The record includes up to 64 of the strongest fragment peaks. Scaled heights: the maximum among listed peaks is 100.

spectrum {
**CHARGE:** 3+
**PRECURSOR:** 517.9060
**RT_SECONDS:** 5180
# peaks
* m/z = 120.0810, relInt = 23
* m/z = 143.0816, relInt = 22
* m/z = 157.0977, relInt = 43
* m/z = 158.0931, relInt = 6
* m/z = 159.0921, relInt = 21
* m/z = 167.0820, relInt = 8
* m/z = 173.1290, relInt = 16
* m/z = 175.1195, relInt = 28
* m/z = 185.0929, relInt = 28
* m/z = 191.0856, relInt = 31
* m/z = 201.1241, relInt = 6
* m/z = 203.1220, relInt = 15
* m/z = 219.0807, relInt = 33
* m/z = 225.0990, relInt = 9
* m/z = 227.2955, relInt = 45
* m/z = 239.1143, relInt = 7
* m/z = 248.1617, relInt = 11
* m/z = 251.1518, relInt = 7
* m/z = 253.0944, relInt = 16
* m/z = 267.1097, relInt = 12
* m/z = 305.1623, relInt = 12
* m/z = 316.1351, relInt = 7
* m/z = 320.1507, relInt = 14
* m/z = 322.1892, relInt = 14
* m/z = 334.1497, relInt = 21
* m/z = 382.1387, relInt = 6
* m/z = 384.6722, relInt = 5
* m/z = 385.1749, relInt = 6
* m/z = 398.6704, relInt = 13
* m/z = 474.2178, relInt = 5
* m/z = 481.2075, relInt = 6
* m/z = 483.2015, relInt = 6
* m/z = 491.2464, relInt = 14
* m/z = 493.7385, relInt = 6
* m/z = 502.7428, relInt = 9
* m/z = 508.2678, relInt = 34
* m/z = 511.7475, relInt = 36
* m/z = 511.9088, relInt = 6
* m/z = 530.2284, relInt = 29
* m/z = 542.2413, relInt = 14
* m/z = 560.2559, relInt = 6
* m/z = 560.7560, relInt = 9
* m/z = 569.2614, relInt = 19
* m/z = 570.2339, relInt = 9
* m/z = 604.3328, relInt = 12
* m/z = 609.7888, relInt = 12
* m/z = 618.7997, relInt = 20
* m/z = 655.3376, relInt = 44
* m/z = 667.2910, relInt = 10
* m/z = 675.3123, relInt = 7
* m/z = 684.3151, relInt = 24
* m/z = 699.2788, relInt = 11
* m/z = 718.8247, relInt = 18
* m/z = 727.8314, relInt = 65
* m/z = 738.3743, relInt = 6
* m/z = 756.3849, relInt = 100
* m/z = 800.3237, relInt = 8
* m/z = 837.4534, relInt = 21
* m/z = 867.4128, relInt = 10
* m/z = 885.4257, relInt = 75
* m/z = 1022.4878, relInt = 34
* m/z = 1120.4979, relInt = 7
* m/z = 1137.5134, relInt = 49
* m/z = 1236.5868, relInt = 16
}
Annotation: 175.1195 is y1, 322.1892 is y2, 508.2678 is y3, 655.3376 is y4, 756.3849 is y5, 885.4257 is y6, 1022.4878 is y7, 511.7475 is y7²⁺, 1137.5134 is y8, 569.2614 is y8²⁺, 1236.5868 is y9, 618.7997 is y9²⁺, 684.3151 is y10²⁺, 727.8314 is y11²⁺, 185.0929 is b2, 316.1351 is b3, 530.2284 is b5, 667.2910 is b6, 334.1497 is b6²⁺, 398.6704 is b7²⁺, 158.0931 is y1-NH3, 305.1623 is y2-NH3, 491.2464 is y3-NH3, 738.3743 is y5-H2O, 867.4128 is y6-H2O, 502.7428 is y7-H2O²⁺, 1120.4979 is y8-NH3, 560.2559 is y8-H2O²⁺, 609.7888 is y9-H2O²⁺, 675.3123 is y10-H2O²⁺, 718.8247 is y11-H2O²⁺, 167.0820 is b2-H2O, 157.0977 is a2, 511.9088 is precursor-H2O³⁺, 191.0856 is int SM-CO, 219.0807 is int SM, 225.0990 is int DH-CO, 239.1143 is int HE-CO, 253.0944 is int DH, 267.1097 is int HE, 382.1387 is int DHE, 481.2075 is int VDHE, 483.2015 is int MVDH, 120.0810 is imm F, 159.0921 is imm W, 560.7560 is y8-H2O²⁺ M+1
Rank 1: PSMVDHETFWFR - 99%
Modifications: none
Chemical formula: C72H98N18O19S
Theoretical neutral mass: 1550.6976 Da
Bonds covered: 11 of 11
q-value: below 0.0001
Measured neutral mass: 1550.696 Da

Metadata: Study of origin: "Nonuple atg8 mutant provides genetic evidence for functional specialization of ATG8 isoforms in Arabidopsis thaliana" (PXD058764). Organism: Arabidopsis thaliana. The sample: strain: Col-0; material: seedlings, 7-day-old; extract: streptavidin pull-down of biotinylated proteins, on-bead trypsin digest. Peptides were generated by digestion with trypsin. Fragmentation was carried out by HCD, with Orbitrap Exploris 480 as the instrument.